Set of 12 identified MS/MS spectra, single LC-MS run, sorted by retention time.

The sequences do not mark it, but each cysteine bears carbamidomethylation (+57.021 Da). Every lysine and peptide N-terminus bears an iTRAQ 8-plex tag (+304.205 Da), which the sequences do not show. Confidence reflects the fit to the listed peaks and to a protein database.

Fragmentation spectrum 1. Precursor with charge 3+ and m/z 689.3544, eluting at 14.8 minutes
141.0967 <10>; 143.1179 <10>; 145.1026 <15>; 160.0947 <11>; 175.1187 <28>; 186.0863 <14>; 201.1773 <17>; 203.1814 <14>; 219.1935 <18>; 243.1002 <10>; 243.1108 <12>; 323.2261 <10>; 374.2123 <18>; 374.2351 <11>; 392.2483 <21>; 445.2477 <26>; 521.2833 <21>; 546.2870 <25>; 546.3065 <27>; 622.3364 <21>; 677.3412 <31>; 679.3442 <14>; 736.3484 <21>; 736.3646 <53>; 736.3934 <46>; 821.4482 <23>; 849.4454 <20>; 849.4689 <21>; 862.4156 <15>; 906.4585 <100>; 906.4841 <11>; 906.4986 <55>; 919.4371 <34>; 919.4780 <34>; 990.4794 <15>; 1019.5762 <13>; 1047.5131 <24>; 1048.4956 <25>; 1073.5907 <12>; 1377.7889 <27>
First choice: SETGGLGLGAGGQMTAAQR
Match probability: 99%
Elemental formula: C77[13C]7H144N27[15N]O30S; Matched intensity: 45%; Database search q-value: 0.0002; Order taken from the database: G12-Q13, A17-Q18
Marked peaks: 175.1187 -> y1 +R | 374.2123 -> y3 +AQ | 445.2477 -> y4 +A | 546.3065 -> y5 +T | 677.3412 -> y6 +M | 862.4156 -> y8 +GQ | 919.4371 -> y9 +G | 990.4794 -> y10 +A | 1047.5131 -> y11 +G | 392.2483 -> b1 +S | 521.2833 -> b2 +E | 622.3364 -> b3 +T | 679.3442 -> b4 +G | 736.3646 -> b5 +G | 849.4689 -> b6 +L | 906.4841 -> b7 +G | 1019.5762 -> b8 +L | 186.0863 -> int. GQ | 243.1108 -> int. GGQ

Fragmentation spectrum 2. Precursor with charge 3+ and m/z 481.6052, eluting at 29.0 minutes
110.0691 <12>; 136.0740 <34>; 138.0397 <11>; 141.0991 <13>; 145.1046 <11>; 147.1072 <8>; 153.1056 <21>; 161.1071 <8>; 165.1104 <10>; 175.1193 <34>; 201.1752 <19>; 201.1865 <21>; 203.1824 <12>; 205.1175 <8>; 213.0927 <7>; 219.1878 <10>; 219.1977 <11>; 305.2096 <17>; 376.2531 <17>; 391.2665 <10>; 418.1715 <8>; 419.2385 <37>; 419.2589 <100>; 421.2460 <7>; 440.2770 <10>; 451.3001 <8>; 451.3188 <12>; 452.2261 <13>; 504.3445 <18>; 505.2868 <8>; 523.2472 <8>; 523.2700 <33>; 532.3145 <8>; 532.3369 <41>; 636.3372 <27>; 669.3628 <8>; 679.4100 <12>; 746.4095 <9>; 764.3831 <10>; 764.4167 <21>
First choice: NLFQIAYNR
Match probability: 99%
Elemental formula: C59[13C]7H103N18[15N]O17; Matched intensity: 50%; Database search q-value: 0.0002; Order taken from the database: Y7-N8
Marked peaks: 175.1193 -> y1 +R | 452.2261 -> y3 +YN | 523.2700 -> y4 +A | 636.3372 -> y5 +I | 764.4167 -> y6 +Q | 419.2589 -> b1 +N | 532.3369 -> b2 +L | 679.4100 -> b3 +F | 391.2665 -> a1 | 504.3445 -> a2 | 136.0740 -> immonium Y

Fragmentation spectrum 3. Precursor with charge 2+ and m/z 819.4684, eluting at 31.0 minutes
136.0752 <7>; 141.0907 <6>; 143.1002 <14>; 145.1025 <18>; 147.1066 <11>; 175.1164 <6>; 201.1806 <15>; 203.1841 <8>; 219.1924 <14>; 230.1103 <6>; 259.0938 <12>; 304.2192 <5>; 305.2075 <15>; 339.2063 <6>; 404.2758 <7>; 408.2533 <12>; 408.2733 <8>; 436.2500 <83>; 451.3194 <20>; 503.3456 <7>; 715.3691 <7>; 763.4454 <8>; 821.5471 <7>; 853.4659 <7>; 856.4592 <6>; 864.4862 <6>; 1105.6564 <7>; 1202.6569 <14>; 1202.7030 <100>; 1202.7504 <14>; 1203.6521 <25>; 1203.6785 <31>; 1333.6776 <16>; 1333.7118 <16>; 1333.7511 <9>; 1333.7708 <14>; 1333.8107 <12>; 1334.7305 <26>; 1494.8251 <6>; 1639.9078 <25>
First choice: MPIQTQFIISR
Match probability: 99%
Elemental formula: C67[13C]7H124N19[15N]O19S; Matched intensity: 35%; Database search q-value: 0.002; Order taken from the database: I3-Q4, Q6-S10
Marked peaks: 175.1164 -> y1 +R | 763.4454 -> y6 | 864.4862 -> y7 +T | 1105.6564 -> y9 +IQ | 1202.7030 -> y10 +P | 436.2500 -> b1 +M | 408.2533 -> a1

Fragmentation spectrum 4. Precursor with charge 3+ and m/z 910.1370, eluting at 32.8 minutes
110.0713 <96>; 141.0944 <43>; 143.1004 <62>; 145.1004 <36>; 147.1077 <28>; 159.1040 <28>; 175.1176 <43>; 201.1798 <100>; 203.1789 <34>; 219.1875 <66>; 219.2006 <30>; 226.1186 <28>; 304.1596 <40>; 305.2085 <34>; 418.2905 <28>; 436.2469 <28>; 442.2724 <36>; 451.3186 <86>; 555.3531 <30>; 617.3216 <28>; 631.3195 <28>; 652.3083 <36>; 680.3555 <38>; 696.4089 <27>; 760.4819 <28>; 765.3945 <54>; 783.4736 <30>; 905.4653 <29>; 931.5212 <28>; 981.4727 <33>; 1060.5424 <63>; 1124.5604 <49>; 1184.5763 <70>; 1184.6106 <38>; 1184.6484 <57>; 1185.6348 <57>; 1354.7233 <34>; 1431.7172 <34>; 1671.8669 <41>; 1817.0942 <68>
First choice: LM[+15.9949]DIDSEHLGIPEAEYHAIVR
Match probability: 90%
Elemental formula: C113[13C]7H190N31[15N]O38S; Matched intensity: 21%; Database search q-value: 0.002; Order taken from the database: M2-D3, I4-E7, H8-L9, P12-V20
Marked peaks: 175.1176 -> y1 +R | 1184.6106 -> y10 | 1354.7233 -> y12 +GI | 418.2905 -> b1 +L | 680.3555 -> b3 +M[+15.9949]D | 1124.5604 -> b7 | 1431.7172 -> b10 +HLG | 110.0713 -> immonium H

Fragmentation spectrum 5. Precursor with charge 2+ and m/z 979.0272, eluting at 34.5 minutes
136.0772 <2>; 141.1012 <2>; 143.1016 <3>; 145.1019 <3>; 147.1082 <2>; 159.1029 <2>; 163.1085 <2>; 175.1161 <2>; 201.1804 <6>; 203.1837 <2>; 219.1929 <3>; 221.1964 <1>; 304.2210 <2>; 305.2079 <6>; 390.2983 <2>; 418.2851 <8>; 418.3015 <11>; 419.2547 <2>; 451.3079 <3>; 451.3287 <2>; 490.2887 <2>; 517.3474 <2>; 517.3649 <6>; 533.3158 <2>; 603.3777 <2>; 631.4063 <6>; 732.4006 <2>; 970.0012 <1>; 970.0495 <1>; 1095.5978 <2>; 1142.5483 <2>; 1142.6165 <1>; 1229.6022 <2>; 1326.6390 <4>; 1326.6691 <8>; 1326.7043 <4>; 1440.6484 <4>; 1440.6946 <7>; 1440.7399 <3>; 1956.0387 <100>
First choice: IVNPSPYMTYLQAR
Match probability: 90%
Elemental formula: C82[13C]7H141N22[15N]O24S; Matched intensity: 19%; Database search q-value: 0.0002; Order taken from the database: P6-A13
Marked peaks: 175.1161 -> y1 +R | 1142.5483 -> y9 | 1229.6022 -> y10 +S | 1326.6390 -> y11 +P | 1440.6946 -> y12 +N | 418.3015 -> b1 +I | 517.3649 -> b2 +V | 631.4063 -> b3 +N | 390.2983 -> a1 | 136.0772 -> immonium Y

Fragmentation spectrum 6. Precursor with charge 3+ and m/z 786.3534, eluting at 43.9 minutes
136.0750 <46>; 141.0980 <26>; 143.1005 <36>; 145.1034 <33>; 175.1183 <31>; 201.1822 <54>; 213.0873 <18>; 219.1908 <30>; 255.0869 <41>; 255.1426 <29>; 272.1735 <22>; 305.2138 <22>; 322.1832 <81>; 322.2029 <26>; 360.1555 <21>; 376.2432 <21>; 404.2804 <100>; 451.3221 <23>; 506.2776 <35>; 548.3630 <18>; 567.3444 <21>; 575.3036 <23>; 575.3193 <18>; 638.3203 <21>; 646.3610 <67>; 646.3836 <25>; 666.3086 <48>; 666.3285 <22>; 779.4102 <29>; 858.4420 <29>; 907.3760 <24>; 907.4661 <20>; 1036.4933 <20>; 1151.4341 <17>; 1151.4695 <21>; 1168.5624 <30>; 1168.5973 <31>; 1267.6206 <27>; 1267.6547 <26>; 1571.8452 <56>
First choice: SNCIQEAVDEYCFDFR
Match probability: 99%
Elemental formula: C94[13C]7H149N26[15N]O34S2; Matched intensity: 29%; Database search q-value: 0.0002; Order taken from the database: S1-N2, A7-V8, D9-E10, Y11-D14
Marked peaks: 175.1183 -> y1 +R | 322.1832 -> y2 +F | 907.3760 -> y6 | 1151.4341 -> y8 +DE | 506.2776 -> b2 +SN | 666.3086 -> b3 +C | 779.4102 -> b4 +I | 907.4661 -> b5 +Q | 1036.4933 -> b6 +E | 638.3203 -> a3 | 136.0750 -> immonium Y

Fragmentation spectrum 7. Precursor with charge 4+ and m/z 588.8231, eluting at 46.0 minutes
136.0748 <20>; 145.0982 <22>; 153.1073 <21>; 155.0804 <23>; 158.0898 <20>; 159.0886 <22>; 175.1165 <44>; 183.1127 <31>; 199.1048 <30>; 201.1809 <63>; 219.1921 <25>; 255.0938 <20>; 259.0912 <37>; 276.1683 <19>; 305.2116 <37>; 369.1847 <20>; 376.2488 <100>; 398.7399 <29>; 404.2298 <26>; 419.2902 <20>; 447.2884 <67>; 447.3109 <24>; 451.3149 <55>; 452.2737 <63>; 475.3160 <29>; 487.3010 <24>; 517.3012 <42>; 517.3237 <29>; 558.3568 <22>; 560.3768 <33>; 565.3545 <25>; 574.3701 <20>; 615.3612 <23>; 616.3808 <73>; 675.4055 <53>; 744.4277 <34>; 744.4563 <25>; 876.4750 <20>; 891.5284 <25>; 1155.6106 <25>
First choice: AAIDSNSQVGTIFQVLQTR
Match probability: 99%
Elemental formula: C95[13C]7H170N29[15N]O33; Matched intensity: 44%; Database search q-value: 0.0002; Order taken from the database: S5-N6, S7-F13
Marked peaks: 175.1165 -> y1 +R | 276.1683 -> y2 +T | 404.2298 -> y3 +Q | 517.3012 -> y4 +L | 616.3808 -> y5 +V | 744.4277 -> y6 +Q | 376.2488 -> b1 +A | 447.2884 -> b2 +A | 560.3768 -> b3 +I | 675.4055 -> b4 +D | 876.4750 -> b6 +SN | 158.0898 -> y1-NH3 | 419.2902 -> a2 | 305.2116 -> tag ion

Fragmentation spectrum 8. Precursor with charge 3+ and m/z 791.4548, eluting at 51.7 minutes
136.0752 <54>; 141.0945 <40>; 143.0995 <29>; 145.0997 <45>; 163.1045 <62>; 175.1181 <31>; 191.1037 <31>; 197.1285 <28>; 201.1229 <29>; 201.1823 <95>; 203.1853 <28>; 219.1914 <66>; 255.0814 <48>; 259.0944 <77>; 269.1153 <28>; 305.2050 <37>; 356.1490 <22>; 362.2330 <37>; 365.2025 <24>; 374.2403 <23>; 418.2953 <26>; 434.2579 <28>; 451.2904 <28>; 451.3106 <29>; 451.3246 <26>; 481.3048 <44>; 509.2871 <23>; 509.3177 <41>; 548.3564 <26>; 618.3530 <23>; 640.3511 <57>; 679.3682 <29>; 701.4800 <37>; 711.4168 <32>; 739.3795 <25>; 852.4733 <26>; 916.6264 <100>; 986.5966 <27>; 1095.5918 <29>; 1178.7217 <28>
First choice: GFMVLAGDVFDVPIRK
Match probability: 90%
Elemental formula: C96[13C]14H178N26[15N]2O27S; Matched intensity: 21%; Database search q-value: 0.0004; Order taken from the database: F2-M3, V4-D8, F10-D11, V12-R15
Marked peaks: 451.3246 -> y1 +K | 916.6264 -> y5 | 1178.7217 -> y7 +FD | 362.2330 -> b1 +G | 640.3511 -> b3 +FM | 1095.5918 -> b8 | 481.3048 -> a2

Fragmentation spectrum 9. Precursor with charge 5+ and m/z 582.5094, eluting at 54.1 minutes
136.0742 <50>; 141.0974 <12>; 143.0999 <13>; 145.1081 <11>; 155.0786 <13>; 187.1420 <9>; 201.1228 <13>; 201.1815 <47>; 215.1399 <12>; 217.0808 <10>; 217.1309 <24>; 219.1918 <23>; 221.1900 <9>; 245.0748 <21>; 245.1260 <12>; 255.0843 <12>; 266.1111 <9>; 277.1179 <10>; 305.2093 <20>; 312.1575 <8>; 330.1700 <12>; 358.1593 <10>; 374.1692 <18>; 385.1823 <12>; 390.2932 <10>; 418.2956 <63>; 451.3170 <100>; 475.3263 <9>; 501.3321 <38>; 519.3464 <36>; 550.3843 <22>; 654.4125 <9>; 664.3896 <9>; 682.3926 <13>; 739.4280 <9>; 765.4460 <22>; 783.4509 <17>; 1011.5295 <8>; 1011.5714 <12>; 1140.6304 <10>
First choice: LTYTLDEIEGPFEVSSDGTVK
Match probability: 90%
Elemental formula: C116[13C]14H206N28[15N]2O44; Matched intensity: 69%; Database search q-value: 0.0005; Order taken from the database: Y3-T4, L5-D6, E7-T19
Marked peaks: 451.3170 -> y1 +K | 550.3843 -> y2 +V | 418.2956 -> b1 +L | 519.3464 -> b2 +T | 783.4509 -> b4 +YT | 1011.5714 -> b6 +LD | 501.3321 -> b2-H2O | 664.3896 -> b3-H2O | 765.4460 -> b4-H2O | 654.4125 -> a3 | 187.1420 -> int. TL-CO | 201.1228 -> int. TV | 215.1399 -> int. TL | 217.0808 -> int. DE-CO | 217.1309 -> int. PF-CO | 245.0748 -> int. DE | 245.1260 -> int. PF | 277.1179 -> int. FE | 358.1593 -> int. LDE | 374.1692 -> int. PFE | 136.0742 -> immonium Y | 305.2093 -> tag ion

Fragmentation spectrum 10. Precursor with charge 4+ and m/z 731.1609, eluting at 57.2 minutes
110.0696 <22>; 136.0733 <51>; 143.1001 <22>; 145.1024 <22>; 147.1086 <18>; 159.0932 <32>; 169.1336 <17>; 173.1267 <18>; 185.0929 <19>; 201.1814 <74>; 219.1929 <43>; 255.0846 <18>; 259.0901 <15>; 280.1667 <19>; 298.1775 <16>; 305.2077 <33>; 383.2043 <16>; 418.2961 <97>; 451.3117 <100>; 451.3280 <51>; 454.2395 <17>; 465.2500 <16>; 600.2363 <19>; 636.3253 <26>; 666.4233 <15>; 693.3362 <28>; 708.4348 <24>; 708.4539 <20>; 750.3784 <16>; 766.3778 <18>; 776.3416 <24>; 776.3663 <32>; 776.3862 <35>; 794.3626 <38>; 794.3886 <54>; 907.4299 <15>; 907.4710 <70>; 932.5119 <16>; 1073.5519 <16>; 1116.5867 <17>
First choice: TDDGTIPSIIVDHIGVYLGSIK
Match probability: 90%
Elemental formula: C118[13C]14H217N31[15N]2O40; Matched intensity: 39%; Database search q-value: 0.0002; Order taken from the database: T1-D3, P7-L18, G19-I21
Marked peaks: 451.3117 -> y1 +K | 708.4539 -> y4 +GSI | 636.3253 -> b3 +TDD | 693.3362 -> b4 +G | 794.3886 -> b5 +T | 907.4710 -> b6 +I | 776.3663 -> b5-H2O | 1073.5519 -> b8-H2O | 280.1667 -> int. IPS-H2O | 298.1775 -> int. IPS | 465.2500 -> int. IVDH | 110.0696 -> immonium H | 136.0733 -> immonium Y

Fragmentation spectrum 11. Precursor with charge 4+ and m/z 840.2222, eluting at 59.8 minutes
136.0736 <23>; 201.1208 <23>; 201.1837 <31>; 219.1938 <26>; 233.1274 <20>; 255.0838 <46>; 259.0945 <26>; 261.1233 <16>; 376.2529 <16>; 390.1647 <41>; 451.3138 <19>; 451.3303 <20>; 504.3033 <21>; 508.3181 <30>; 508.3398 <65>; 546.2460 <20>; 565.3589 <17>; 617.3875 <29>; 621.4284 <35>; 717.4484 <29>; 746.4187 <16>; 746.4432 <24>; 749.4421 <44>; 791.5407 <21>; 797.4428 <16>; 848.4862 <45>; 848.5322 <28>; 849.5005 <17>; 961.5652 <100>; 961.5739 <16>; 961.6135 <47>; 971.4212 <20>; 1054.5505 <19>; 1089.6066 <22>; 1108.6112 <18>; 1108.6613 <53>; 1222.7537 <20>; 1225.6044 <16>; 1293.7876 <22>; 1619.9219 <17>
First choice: TLTEVLFLGNNLDGCLPYEIGLLGK
Match probability: 90%
Elemental formula: C139[13C]14H249N35[15N]2O44S; Matched intensity: 38%; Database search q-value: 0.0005; Order taken from the database: T1-E4, L8-L12, D13-L16, P17-I20, G21-L22
Marked peaks: 451.3138 -> y1 +K | 508.3398 -> y2 +G | 621.4284 -> y3 +L | 791.5407 -> y5 +GL | 1293.7876 -> y9 | 749.4421 -> b4 | 848.4862 -> b5 +V | 961.5739 -> b6 +L | 1108.6613 -> b7 +F | 1619.9219 -> b12 | 508.3181 -> y7-H2O 2+ | 390.1647 -> int. PYE | 136.0736 -> immonium Y

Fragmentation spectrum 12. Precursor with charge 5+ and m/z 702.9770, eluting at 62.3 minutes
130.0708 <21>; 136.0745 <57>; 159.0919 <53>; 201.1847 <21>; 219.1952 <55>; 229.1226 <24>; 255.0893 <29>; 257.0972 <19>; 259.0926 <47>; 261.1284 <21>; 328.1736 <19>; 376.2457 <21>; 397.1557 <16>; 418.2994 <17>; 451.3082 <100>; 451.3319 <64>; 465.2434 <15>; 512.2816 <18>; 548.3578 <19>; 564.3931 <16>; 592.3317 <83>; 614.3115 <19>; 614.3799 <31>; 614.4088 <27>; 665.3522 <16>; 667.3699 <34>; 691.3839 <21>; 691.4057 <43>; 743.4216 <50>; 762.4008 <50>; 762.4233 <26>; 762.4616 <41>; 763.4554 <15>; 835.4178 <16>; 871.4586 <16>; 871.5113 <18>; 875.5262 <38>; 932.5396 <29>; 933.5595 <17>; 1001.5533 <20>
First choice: ATDVALGWSVALGSPFTFATTLEQEYK
Match probability: 90%
Elemental formula: C148[13C]14H248N36[15N]2O48; Matched intensity: 32%; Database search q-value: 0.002; Order taken from the database: T2-D3, W8-Q24, Y26-K27
Marked peaks: 614.3799 -> y2 +YK | 743.4216 -> y3 +E | 376.2457 -> b1 +A | 592.3317 -> b3 +TD | 691.3839 -> b4 +V | 762.4233 -> b5 +A | 875.5262 -> b6 +L | 932.5396 -> b7 +G | 136.0745 -> immonium Y | 159.0919 -> immonium W

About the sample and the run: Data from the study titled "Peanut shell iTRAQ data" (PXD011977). organism=Arachis hypogaea. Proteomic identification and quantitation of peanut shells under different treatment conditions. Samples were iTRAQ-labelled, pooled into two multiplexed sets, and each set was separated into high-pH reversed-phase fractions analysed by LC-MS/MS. The sample: run type: fraction series; material: shell; extract: high-pH reversed-phase peptide fraction; itraq channels: mixed treatment conditions. The proteins had been digested by trypsin. The instrument was TripleTOF 5600.